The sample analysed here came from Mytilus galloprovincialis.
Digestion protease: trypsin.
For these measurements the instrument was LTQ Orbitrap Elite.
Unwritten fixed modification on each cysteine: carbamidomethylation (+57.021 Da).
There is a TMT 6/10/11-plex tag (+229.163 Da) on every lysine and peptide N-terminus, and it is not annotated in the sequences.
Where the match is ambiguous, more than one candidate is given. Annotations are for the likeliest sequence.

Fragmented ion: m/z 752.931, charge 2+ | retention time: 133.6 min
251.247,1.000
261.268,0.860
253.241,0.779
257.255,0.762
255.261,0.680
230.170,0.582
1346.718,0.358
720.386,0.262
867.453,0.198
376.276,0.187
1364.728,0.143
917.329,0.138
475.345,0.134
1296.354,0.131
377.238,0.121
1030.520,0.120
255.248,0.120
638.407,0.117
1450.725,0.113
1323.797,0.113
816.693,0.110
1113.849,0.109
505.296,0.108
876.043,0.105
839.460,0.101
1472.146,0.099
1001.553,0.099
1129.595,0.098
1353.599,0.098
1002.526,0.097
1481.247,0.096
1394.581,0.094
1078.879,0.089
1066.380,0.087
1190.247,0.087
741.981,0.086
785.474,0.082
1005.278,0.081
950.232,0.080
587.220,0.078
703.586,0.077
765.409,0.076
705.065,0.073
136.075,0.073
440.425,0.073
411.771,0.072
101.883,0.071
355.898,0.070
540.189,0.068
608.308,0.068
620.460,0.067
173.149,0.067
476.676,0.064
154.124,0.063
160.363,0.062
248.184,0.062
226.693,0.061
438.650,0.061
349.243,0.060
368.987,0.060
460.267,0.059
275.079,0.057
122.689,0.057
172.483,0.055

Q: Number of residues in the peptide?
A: 8 residues.

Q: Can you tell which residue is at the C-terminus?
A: K, lysine.

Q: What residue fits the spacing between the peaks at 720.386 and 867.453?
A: Peak-to-peak difference 147.067; matches phenylalanine (F), residue mass 147.068.

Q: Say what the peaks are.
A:
m/z 136.075: imm(Y)
m/z 230.170: intact tag
m/z 349.243: a1
m/z 376.276: y1
m/z 377.238: b1
m/z 475.345: y2
m/z 505.296: b2
m/z 638.407: y3
m/z 720.386: b4
m/z 785.474: y4
m/z 839.460: a5
m/z 867.453: b5
m/z 1002.526: a6
m/z 1030.520: b6
m/z 1129.595: b7

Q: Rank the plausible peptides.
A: FQTNFYVK
Certainty: 0.99

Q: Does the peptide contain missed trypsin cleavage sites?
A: Zero missed sites.

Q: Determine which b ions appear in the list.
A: b1, b2, b4, b5, b6 and b7.